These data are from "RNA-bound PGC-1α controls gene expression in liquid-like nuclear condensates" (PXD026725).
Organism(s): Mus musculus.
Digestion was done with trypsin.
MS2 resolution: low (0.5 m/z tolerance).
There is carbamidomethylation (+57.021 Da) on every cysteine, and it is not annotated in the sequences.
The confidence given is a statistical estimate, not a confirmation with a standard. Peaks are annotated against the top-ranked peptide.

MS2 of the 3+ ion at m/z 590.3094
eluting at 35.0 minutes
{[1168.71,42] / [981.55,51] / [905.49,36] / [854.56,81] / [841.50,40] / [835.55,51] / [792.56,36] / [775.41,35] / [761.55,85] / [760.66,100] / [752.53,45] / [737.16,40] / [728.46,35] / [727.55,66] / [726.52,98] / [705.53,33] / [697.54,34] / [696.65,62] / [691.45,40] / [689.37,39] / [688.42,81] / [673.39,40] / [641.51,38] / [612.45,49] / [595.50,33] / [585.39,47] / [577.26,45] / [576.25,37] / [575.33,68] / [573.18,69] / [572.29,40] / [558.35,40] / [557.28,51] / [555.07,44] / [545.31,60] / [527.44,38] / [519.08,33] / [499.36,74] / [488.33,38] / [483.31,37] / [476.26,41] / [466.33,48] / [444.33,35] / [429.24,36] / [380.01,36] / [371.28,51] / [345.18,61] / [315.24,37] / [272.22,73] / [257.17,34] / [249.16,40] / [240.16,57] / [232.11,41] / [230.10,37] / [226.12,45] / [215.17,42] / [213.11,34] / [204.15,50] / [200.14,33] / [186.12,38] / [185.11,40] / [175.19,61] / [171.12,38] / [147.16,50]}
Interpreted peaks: 175.19 y1+ +R; 272.22 y2+ +P; 371.28 y3+ +V; 499.36 y4+ +Q; 612.45 y5+ +I; 726.52 y6+ +N; 854.56 y7+ +K; 527.44 y9++ +AQ; 1168.71 y10+ +D; 641.51 y11++ +L; 705.53 y12++ +Q; 232.11 b2+ +AC; 488.33 b4+ +QQ; 204.15 a2+
Assignment: ACQQLDAQKNIQVPR
How sure: high, 99%
Chemical formula: C73H125N25O24S
Mass error: +0.8 ppm
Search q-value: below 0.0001
Organism: Mus musculus
Measured neutral mass: 1767.906 Da
Order not shown by the fragments: A1-C2, A7-Q8